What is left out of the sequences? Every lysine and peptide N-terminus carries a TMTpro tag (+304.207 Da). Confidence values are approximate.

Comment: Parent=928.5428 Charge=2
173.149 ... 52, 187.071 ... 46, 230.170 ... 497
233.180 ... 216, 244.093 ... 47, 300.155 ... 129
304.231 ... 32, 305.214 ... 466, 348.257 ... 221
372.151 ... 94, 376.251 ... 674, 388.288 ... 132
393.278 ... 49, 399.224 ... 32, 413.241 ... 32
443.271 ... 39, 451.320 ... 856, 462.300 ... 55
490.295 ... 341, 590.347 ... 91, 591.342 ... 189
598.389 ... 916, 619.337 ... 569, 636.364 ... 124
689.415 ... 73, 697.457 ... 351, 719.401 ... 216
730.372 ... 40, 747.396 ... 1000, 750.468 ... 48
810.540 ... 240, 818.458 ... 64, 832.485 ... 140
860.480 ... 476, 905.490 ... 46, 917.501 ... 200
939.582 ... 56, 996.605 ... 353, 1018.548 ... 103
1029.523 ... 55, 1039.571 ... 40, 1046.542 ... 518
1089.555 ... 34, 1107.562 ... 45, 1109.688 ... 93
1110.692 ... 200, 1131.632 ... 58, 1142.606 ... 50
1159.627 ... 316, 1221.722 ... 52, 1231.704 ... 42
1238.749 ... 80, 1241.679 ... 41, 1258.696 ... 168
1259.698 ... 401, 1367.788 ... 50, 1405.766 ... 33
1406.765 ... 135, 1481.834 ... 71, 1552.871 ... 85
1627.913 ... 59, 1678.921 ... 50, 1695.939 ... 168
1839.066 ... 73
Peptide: ANEQIGELVFK (99%)
PTMs: only the fixed ones; Error: +0.5 ppm; Matched intensity: 75%; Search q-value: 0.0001; Organism: Mus musculus; Precursor neutral mass: 1855.071 Da; Order taken from the database: none
Annotated peaks:
- 747.396: b4
- 598.389: y2
- 451.320: y1
- 376.251: b1
- 619.337: b3
- 1046.542: b7
- 860.480: b5
- 305.214: tag ion
- 996.605: y6
- 697.457: y3
- 490.295: b2
- 1159.627: b8
- 810.540: y4
- 348.257: a1
- 719.401: a4
- 917.501: b6
- 591.342: a3
- 1258.696: b9
- 832.485: a5
- 300.155: internal-IGE
- 1018.548: a7
- 372.151: internal-NEQ
- 1109.688: y7
- 1131.632: a8
- 939.582: y5
- 1029.523: b7-NH3
- 462.300: a2
- 1142.606: b8-NH3
- 244.093: internal-NE
- 187.071: internal-GE
- 1241.679: b9-NH3
- 730.372: b4-NH3
- 1405.766: b10
- 399.224: internal-GELV
- 413.241: internal-IGEL

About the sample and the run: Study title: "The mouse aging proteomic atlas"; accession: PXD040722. Taxonomy: Mus musculus. Sample conditions: strain: C57BL/6J; genotype: wild type; mixed in run: ages 6, 15, 24 and 30 months. Digestion: trypsin. Instrument used: Orbitrap Fusion Lumos.